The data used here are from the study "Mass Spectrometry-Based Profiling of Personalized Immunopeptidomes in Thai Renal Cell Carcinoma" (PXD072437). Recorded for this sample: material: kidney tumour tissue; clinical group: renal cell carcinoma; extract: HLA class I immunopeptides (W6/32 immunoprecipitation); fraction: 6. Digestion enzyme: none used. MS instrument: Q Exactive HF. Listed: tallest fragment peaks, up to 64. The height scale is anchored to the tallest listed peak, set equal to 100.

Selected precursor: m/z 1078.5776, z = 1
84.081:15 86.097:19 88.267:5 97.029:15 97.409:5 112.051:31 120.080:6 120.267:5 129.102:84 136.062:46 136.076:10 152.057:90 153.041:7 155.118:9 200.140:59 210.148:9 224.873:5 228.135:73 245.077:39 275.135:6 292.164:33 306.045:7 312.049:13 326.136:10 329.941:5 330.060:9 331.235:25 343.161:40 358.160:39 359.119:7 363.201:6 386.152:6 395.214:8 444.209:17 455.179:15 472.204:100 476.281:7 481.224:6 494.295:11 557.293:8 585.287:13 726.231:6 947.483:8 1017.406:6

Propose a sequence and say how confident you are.
NIDEIYKAL (99%)

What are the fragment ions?
b4 at 472.204, b2 at 228.135, a2 at 200.140, b3 at 343.161, internal-IDE at 358.160, y3 at 331.235, immonium L/I at 86.097, a4 at 444.209, b4-NH3 at 455.179, immonium K-NH3 at 84.081, b5 at 585.287, y4 at 494.295, immonium Y at 136.076, a5 at 557.293, b8 at 947.483, internal-YKA at 363.201